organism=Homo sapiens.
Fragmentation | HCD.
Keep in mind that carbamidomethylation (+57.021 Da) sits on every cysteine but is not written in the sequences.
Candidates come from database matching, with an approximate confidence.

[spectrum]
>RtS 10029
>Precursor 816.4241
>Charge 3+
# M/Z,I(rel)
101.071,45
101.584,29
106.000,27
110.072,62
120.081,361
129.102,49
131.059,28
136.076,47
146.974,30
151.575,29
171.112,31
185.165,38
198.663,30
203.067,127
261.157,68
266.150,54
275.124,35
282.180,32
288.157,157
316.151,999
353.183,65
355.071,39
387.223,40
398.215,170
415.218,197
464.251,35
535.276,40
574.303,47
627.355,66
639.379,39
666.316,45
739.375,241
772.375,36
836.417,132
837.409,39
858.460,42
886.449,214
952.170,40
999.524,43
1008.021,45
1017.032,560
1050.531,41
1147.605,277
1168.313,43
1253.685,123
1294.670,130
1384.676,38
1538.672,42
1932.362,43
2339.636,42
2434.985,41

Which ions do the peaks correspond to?
y2: 261.16
y3: 398.22
y4: 535.28
y5: 666.32
y7: 836.42
y10: 1147.61
y10++: 574.30
y11: 1294.67
y18++: 1017.03
b2: 203.07
b3: 316.15
b4: 415.22
y1-H2O: 129.10
y18-H2O++: 1008.02
a3: 288.16
a4: 387.22
internal-LG: 171.11
internal-PPA: 266.15
internal-HH: 275.12
internal-PPAS: 353.18
Imm-H: 110.07
Imm-F: 120.08

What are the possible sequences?
SDIVPPASTWVFPTLGIMHHNK (99%)

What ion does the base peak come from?
m/z 316.151 is due to b3, that is, the first 3 residues (SDI), charge 1+.

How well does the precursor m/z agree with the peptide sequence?
Against the calculated m/z of 816.4229, the error is +1.5 ppm.

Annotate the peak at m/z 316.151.
The peak at m/z 316.151 is the ion b3, which here means the first 3 residues (SDI), charge 1+.

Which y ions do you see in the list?
y2, y3, y4, y5, y7, y10, y11 and y18.